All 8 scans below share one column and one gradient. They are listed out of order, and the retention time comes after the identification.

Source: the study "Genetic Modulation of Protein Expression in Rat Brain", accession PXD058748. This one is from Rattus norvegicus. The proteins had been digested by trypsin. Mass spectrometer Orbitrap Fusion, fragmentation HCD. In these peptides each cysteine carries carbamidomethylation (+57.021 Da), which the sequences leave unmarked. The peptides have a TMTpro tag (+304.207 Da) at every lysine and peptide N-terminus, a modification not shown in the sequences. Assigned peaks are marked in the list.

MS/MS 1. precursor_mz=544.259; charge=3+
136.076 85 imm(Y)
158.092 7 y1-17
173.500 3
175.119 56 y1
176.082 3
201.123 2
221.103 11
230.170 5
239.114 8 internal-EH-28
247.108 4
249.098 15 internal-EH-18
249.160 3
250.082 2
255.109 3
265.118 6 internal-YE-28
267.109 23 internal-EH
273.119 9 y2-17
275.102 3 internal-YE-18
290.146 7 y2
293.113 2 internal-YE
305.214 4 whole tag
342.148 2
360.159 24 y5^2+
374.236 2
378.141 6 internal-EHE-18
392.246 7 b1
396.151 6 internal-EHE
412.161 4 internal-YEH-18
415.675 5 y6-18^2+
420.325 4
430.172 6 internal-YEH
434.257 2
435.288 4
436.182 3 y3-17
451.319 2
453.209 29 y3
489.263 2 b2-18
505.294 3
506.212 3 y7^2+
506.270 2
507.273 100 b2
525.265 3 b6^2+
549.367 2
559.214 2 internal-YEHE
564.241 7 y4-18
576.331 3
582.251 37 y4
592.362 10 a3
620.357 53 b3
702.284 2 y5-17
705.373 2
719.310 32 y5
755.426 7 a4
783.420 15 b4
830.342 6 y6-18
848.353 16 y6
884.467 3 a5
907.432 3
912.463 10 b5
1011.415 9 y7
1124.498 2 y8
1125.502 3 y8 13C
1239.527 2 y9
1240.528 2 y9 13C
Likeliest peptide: SDLYEHEYDR (prob. 99%)
tR = 24.7 min

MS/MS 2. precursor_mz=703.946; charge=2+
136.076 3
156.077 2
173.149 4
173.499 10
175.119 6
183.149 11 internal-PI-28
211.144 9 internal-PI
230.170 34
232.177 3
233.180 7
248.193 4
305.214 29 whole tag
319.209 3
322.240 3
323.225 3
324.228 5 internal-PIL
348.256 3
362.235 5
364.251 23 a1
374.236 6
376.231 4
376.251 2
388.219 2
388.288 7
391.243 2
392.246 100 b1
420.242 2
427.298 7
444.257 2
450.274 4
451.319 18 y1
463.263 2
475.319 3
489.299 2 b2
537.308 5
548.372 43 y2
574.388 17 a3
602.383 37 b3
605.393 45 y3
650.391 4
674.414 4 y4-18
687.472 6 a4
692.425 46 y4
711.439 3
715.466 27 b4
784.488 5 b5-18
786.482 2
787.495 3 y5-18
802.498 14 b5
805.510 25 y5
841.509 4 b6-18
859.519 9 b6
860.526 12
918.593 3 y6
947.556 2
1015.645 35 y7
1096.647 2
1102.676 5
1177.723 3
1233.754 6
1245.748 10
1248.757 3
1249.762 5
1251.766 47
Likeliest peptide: SPILSGPK (prob. 99%)
tR = 49.4 min

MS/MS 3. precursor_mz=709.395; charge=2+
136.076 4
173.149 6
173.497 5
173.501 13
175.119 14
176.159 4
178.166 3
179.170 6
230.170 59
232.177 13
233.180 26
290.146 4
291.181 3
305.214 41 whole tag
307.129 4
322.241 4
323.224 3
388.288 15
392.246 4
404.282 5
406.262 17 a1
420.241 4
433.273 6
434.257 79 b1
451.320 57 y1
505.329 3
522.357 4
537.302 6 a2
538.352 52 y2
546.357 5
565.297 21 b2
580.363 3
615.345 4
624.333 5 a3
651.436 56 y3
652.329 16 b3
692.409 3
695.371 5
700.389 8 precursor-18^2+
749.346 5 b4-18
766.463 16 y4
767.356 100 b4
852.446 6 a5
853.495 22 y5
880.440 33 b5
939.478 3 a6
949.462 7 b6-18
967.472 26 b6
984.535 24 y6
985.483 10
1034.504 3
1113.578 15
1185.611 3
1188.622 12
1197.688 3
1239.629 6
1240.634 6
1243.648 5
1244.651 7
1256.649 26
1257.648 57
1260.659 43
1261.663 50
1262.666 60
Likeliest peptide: EMSDLSK (prob. 99%)
tR = 38.3 min

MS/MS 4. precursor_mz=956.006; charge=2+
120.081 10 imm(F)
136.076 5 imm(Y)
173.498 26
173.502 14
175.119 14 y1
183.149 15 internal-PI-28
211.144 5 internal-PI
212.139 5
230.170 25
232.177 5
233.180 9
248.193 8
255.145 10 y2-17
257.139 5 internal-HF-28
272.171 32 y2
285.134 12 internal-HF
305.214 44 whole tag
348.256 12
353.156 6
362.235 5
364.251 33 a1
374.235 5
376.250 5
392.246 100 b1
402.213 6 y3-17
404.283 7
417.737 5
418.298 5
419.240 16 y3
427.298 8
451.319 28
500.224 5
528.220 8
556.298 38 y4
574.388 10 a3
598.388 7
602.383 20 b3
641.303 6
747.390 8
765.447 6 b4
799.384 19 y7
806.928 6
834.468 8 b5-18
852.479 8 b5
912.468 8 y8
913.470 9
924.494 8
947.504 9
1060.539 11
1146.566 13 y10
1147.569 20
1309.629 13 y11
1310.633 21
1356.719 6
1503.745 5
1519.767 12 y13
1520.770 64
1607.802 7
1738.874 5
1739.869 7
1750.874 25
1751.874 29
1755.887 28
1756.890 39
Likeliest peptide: SPIYSFIGGEHFPR (prob. 99%)
tR = 87.8 min

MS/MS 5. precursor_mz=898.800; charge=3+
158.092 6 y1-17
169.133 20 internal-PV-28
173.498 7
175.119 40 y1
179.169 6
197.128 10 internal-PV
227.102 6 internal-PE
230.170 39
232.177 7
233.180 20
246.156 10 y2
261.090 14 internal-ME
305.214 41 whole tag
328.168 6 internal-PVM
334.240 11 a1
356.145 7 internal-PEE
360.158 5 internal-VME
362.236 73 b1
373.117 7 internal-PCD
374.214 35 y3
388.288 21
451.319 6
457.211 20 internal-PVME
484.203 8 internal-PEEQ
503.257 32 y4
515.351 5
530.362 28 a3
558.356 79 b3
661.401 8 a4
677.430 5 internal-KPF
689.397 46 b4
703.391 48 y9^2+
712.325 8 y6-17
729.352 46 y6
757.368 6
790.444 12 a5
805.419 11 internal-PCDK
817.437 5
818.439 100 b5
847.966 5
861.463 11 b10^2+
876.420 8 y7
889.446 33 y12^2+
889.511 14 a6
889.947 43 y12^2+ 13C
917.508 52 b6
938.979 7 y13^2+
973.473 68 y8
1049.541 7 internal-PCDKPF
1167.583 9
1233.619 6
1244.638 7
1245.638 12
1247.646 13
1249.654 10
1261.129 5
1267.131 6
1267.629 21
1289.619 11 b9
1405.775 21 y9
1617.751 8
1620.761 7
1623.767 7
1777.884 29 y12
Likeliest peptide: GPVMEVPCDKPFPEEQAR (prob. 99%)
tR = 65.6 min

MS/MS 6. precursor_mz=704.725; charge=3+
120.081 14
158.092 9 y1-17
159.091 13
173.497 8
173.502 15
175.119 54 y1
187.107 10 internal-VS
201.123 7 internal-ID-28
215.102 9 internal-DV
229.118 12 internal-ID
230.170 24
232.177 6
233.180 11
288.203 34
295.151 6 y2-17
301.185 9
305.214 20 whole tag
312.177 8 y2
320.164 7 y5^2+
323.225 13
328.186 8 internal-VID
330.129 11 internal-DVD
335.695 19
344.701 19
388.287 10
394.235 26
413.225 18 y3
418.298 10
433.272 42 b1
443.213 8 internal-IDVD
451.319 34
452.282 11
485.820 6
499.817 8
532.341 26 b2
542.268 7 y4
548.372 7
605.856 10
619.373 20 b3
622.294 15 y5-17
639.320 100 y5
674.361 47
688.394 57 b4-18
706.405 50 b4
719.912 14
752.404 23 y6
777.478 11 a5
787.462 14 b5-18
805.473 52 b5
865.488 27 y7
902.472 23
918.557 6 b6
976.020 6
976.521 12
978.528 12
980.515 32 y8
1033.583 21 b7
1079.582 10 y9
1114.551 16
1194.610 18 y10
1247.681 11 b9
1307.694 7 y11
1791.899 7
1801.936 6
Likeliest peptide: QVSSVIDVDLLPETHR (prob. 99%)
tR = 84.1 min

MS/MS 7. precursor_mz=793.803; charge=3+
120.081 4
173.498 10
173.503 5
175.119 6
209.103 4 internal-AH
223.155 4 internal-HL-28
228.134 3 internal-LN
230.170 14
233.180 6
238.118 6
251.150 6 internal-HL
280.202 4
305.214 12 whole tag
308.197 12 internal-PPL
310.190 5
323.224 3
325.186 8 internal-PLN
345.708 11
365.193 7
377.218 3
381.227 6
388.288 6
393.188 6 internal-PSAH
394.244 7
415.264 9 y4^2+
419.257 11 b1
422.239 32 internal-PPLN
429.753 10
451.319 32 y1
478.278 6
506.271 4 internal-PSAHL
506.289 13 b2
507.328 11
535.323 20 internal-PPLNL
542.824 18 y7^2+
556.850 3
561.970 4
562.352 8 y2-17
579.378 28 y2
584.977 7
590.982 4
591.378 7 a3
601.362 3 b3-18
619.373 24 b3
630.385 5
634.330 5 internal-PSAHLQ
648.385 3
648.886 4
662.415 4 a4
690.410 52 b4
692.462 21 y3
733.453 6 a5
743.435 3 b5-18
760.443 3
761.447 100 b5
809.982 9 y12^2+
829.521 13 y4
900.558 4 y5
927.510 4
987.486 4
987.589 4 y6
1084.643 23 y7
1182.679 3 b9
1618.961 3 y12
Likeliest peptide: NSLAAPPLNLPSAHLQK (prob. 99%)
tR = 79.9 min

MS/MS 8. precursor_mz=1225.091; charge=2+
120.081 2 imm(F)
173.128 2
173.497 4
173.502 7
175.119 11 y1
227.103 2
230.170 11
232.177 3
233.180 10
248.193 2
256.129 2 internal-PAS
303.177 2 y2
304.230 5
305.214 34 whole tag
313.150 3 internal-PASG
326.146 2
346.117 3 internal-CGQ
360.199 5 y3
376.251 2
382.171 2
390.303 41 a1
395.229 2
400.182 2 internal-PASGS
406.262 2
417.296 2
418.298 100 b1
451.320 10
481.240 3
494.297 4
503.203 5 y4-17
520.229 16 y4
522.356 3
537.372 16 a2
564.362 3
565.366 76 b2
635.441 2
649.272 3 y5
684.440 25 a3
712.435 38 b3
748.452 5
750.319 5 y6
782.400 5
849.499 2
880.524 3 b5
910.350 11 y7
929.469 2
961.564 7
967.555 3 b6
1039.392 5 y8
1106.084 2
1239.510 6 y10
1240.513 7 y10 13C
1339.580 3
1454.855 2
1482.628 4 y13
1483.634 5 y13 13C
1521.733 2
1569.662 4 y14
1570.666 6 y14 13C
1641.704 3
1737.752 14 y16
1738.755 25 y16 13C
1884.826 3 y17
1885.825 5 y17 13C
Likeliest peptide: LFFPASGSVSIECTECGQR (prob. 99%)
tR = 88.9 min